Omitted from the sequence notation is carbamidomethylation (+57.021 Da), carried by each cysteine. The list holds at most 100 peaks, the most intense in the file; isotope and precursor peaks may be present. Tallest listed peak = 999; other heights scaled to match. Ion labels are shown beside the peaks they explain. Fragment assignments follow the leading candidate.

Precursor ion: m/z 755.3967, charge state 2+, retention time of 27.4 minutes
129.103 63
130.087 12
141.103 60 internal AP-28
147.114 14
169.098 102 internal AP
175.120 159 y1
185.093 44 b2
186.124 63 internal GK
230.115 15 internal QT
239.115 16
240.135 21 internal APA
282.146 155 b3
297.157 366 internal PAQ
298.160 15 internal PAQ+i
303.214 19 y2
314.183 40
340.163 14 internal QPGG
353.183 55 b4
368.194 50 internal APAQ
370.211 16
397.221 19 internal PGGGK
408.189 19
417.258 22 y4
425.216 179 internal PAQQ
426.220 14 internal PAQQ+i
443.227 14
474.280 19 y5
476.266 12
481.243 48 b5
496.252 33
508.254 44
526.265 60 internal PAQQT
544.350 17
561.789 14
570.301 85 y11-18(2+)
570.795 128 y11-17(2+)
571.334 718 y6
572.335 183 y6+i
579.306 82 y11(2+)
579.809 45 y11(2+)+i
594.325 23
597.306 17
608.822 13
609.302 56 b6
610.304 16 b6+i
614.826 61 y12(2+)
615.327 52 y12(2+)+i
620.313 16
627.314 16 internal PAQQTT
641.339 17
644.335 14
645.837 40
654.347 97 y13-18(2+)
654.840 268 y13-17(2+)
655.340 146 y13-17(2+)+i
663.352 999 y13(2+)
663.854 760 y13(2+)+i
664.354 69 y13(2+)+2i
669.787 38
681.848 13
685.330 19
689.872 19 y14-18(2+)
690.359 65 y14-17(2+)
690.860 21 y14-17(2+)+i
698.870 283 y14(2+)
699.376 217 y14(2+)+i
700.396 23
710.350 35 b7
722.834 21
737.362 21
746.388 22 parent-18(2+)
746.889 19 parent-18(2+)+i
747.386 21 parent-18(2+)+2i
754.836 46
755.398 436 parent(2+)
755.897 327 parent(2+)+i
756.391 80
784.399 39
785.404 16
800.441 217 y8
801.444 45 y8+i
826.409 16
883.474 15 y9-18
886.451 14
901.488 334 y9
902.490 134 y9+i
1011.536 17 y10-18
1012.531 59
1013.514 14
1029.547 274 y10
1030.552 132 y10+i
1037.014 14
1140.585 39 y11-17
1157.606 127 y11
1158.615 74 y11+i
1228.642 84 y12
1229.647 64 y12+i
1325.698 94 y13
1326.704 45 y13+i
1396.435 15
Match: (+42.01)-AAPAQQTTQPGGGKR
Chance of being right: 99%
Calculated monoisotopic mass: 1508.7696 Da | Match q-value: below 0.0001 | Protein: THUMP domain-containing protein 1 (THUMPD1, Q9NXG2)

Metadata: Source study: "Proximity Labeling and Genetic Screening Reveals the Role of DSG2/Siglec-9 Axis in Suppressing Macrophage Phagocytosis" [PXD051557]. The specimen is from Homo sapiens. Sample conditions: strain: A375 melanoma cell line; material: cells; extract: streptavidin enrichment of biotinylated proteins. Protease for the digest: trypsin. Spectra were recorded on Q Exactive using HCD fragmentation.